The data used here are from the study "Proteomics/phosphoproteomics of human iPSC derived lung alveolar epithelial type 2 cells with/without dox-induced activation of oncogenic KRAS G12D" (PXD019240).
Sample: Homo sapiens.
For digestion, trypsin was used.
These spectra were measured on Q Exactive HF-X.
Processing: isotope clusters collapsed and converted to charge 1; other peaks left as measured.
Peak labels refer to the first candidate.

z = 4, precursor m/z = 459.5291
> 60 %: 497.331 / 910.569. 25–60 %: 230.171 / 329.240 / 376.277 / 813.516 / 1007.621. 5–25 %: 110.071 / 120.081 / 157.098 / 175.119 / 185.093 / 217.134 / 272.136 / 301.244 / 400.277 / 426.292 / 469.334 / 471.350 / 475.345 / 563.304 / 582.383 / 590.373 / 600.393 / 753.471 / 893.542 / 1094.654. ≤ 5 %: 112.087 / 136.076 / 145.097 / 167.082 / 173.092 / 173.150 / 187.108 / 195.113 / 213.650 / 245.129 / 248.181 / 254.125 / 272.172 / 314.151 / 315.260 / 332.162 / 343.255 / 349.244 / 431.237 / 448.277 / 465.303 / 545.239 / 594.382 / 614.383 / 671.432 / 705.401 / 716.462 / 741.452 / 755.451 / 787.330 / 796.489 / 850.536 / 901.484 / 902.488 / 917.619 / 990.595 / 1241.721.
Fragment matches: 175.119 (y1), 272.172 (y2), 716.462 (y4), 813.516 (y5), 910.569 (y6), 1007.621 (y7), 1094.654 (y8), 1241.721 (y9), 329.240 (b1), 426.292 (b2), 497.331 (b3), 594.382 (b4), 741.452 (b5), 796.489 (y5-NH3), 893.542 (y6-NH3), 990.595 (y7-NH3), 301.244 (a1), 469.334 (a3), 157.098 (int SP-CO), 167.082 (int SP-H2O), 185.093 (int SP), 195.113 (int PP), 217.134 (int PF-CO), 245.129 (int PF), 314.151 (int PFS-H2O), 332.162 (int PFS), 112.087 (R-NH3 immonium), 120.081 (F immonium), 230.171 (intact tag)
Ranked matches:
* (+229.16)-VPAPFSPPPSK(+229.16)PR: 99%
Formula: C81[13C]8H141N19[15N]2O20 | Monoisotopic mass: 1834.0871 Da | Error: +0.1 ppm | Explained intensity: 70% | Bond coverage: 11 of 12 | Protein: NHS-like protein 3 (NHSL3, Q9P206) | Location: 607-619 | Taxon: Homo sapiens | Neutral mass: 1834.087 Da